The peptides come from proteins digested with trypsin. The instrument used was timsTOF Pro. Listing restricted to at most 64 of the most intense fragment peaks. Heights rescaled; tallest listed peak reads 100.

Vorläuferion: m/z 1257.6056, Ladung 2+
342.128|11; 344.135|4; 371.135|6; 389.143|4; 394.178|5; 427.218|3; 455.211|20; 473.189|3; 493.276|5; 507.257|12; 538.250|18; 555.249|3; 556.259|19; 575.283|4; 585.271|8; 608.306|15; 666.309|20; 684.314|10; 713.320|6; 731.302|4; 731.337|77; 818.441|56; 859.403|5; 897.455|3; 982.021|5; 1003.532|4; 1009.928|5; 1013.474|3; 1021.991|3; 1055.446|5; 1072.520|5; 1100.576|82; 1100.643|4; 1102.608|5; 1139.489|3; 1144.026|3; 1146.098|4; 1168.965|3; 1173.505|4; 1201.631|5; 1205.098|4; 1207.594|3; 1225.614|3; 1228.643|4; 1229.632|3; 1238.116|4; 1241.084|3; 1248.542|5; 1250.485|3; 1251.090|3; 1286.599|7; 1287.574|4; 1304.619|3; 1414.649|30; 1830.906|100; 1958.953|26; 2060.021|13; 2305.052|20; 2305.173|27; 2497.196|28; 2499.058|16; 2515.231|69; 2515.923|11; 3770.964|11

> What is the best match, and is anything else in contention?
(pyro)-QTELTQPGSM(ox)TLQPGQPLTLSC(cam)K
How sure: firm

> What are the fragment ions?
342.128 → b3
394.178 → y3
427.218 → a4
455.211 → b4
493.276 → int(PGQPL)
507.257 → y4
538.250 → b5-H2O
556.259 → b5
608.306 → y5
666.309 → b6-H2O
684.314 → b6
818.441 → y7
1003.532 → y9
1021.991 → y19-NH3^2
1055.446 → b10-NH3
1100.576 → y10
1173.505 → b11
1225.614 → parent-CH4SO^2
1228.643 → y11
1286.599 → b12
1414.649 → b13
1830.906 → y17
1958.953 → y18
2060.021 → y19